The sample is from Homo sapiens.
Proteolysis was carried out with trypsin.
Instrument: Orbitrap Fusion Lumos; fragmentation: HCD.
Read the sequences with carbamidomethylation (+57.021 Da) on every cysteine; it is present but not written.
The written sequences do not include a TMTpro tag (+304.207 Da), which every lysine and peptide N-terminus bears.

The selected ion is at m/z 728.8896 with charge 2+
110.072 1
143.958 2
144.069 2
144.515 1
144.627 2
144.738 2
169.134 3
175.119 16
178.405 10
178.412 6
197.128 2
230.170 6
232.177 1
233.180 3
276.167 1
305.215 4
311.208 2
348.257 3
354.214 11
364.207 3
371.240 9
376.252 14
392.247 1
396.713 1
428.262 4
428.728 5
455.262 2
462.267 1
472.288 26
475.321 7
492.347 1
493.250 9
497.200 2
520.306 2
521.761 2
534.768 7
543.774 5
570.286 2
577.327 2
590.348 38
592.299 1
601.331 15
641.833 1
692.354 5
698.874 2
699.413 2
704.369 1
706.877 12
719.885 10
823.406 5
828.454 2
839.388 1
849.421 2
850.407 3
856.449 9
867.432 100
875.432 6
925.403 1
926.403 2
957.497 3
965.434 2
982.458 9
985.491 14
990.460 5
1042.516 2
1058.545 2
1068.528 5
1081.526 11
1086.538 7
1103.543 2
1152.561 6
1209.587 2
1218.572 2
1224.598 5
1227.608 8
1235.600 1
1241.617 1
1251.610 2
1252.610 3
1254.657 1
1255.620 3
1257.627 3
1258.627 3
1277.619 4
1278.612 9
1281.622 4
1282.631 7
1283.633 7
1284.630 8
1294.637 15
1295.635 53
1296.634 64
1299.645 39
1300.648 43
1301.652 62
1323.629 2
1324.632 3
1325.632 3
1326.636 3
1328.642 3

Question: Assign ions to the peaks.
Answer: 175.119 y1 +R, 371.240 y3 +PV, 472.288 y4 +T, 601.331 y5 +E, 867.432 y7 +HE, 982.458 y8 +D, 1081.526 y9 +V, 376.252 b1 +A, 475.321 b2 +V, 590.348 b3 +D, 856.449 b5 +HE, 428.728 b5++, 985.491 b6 +E, 493.250 b6++, 1086.538 b7 +T, 543.774 b7++, 592.299 b8++ +P, 641.833 b9++ +V, 354.214 y3-NH3, 455.262 y4-NH3, 849.421 y7-H2O, 850.407 y7-NH3, 965.434 y8-NH3, 1068.528 b7-H2O, 534.768 b7-H2O++, 348.257 a1, 828.454 a5, 957.497 a6, 1058.545 a7, 719.885 precursor-H2O++, 169.134 PV-CO internal, 197.128 PV internal, 497.200 HEET internal, 110.072 imm H, 305.215 whole tag

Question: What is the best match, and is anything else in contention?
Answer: AVDHEETPVR, probability 0.99

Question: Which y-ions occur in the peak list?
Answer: y1, y3, y4, y5, y7, y8 and y9.

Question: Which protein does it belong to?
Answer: Discoidin, CUB and LCCL domain-containing protein 2 (DCBLD2, Q96PD2), residues 587 to 596.

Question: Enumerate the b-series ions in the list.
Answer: b1, b2, b3, b5, b6, b7, b8 and b9.

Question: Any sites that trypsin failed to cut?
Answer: No missed sites.